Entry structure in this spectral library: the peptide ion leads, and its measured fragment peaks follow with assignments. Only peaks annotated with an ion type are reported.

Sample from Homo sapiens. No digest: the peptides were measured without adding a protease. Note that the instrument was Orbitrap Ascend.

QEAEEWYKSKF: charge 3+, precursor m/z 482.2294
120.081 100 imm(F)
136.076 18 imm(Y)
159.092 14 imm(W)
166.086 85 y1
173.092 12 int EA-CO
201.087 10 int EA
216.134 7 int KS
240.098 6 b2-H2O
241.082 14 b2-NH3
292.165 7 int YK
312.119 5 b3-NH3
330.130 5 int EAE
381.214 6 y3
440.178 6 b4-H2O
509.309 9 y4
569.221 12 b5-H2O
672.374 14 y5
755.299 5 b6-H2O
858.452 9 y6
969.481 13 y7-H2O
1098.524 24 y8-H2O
1116.540 12 y8
1279.596 20 b10
Estimated confidence: confident, 99%

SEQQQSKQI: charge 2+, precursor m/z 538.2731
189.087 100 a2
199.072 34 b2-H2O
217.082 72 b2
242.150 79 y2-H2O
243.135 82 y2-NH3
345.141 41 b3
463.721 36 b8-H2O++
688.288 45 b6
714.375 38 y6-NH3
816.386 57 b7
842.441 54 y7-NH3
944.450 96 b8
Estimated confidence: confident, 99%

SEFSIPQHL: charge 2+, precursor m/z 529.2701
110.071 7 imm(H)
120.081 31 imm(F)
189.087 43 a2
199.072 3 b2-H2O
207.113 7 int FS-CO
217.082 38 b2
217.096 2 int FS-H2O
235.108 5 int FS
251.151 5 y2-H2O
269.161 41 y2
363.178 11 int PQH
364.151 8 b3
379.209 2 y3-H2O
380.192 4 y3-NH3
397.220 3 y3
433.172 18 b4-H2O
451.183 6 b4
476.263 10 y4-H2O
494.273 100 y4
546.257 4 b5-H2O
607.357 14 y5
694.389 23 y6
823.448 4 y7-H2O
841.458 49 y7
Estimated confidence: confident, 99%

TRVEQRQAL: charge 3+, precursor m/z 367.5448
132.102 11 y1
203.140 2 y2
240.146 2 b2-H2O
241.130 10 b2-NH3
258.157 11 b2
329.230 2 a3
357.225 4 b3
413.229 3 y7-H2O++
458.271 2 a4
470.274 2 y4-NH3
476.262 3 b8-H2O++
486.268 9 b4
487.304 4 y4
598.331 2 y5-NH3
614.325 2 b5
742.431 15 a6
752.412 7 b6-H2O
753.404 2 b6-NH3
770.427 66 b6
870.489 44 a7
881.458 12 b7-NH3
898.486 70 b7
941.529 100 a8
952.502 11 b8-NH3
969.522 44 b8
Estimated confidence: confident, 99%

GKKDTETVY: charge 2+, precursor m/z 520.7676
136.076 17 imm(Y)
173.129 11 int TV-CO
182.082 39 y1
186.124 5 b2
201.124 4 int TV
231.098 2 int TE
281.150 11 y2
314.219 2 b3
429.246 3 b4
511.764 4 prec-H2O++
530.294 4 b5
631.344 2 a6
641.327 8 b6-H2O
659.337 21 b6
742.374 38 b7-H2O
760.385 59 b7
831.458 56 a8
841.444 50 b8-H2O
855.413 7 y7
859.454 100 b8
1040.529 56 prec
Estimated confidence: confident, 99%

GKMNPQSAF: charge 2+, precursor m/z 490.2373
120.081 98 imm(F)
166.087 100 y1
186.124 15 b2
237.124 18 y2
295.140 8 int PQS-H2O
299.155 8 b3-H2O
313.150 9 int PQS
384.186 13 int PQSA
414.180 24 b4-NH3
431.206 20 b4
531.257 8 y5-H2O
549.268 35 y5
639.294 6 b6-NH3
656.321 21 b6
725.343 43 b7-H2O
743.352 38 b7
797.367 18 b8-NH3
814.389 78 b8
Estimated confidence: confident, 99%